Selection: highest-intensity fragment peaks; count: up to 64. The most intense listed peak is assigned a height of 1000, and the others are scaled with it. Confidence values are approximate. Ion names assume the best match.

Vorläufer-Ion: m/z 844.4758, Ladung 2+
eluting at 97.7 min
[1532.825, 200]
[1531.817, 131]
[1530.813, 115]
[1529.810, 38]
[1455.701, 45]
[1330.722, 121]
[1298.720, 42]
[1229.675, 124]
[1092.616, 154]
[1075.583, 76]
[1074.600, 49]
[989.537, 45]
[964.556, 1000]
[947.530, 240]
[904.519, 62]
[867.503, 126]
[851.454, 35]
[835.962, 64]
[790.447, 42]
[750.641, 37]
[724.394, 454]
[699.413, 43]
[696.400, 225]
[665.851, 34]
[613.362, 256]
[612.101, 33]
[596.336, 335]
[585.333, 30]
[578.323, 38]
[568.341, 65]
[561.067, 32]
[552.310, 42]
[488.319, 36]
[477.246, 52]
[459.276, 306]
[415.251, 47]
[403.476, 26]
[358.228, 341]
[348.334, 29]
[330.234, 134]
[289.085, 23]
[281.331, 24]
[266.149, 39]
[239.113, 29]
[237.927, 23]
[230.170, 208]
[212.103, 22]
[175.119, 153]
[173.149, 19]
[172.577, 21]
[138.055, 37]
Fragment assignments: 175.119 y1 +R | 488.319 y4 +SLI | 699.413 y6 +PN | 867.503 y8 +PA | 964.556 y9 +P | 1092.616 y10 +Q | 1229.675 y11 +H | 1330.722 y12 +T | 358.228 b1 +(tmt)-Q | 459.276 b2 +T | 596.336 b3 +H | 724.394 b4 +Q | 989.537 b7 +PPA | 585.333 y5-NH3 | 947.530 y9-NH3 | 1074.600 y10-H2O | 1075.583 y10-NH3 | 578.323 b3-H2O | 330.234 a1 | 568.341 a3 | 696.400 a4 | 835.962 p-NH3²⁺ | 212.103 internal PN | 239.113 internal TH | 266.149 internal PPA | 477.246 internal PPAPN | 230.170 tag ion
Sequence: (tmt)-QTHQPPAPNSLIR, 99%
Mods: a TMT 6/10/11-plex tag on the N-terminus | Molecular formula: C71[13C]4H123N22[15N]O21 | Precursor mass error: +0.1 ppm | Bonds covered: 8 of 12 | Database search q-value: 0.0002 | Source protein: Complement C1q subcomponent subunit C (C1QC, P02747) | Protein positions: 127-139 | Species: Homo sapiens | Observed mass: 1686.937 Da | Order not fixed by the main ion series: P6-A7, P8-N9, S10-I12

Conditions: The sample was prepared from Homo sapiens. Sample conditions: material: lung tissue; clinical group: never-smoker lung adenocarcinoma without EGFR or ALK alteration; extract: tryptic peptides, high-pH reversed-phase fraction, global proteome; fraction: 10. Peptides were produced with trypsin as the protease. Spectra from Q Exactive, fragmentation method HCD.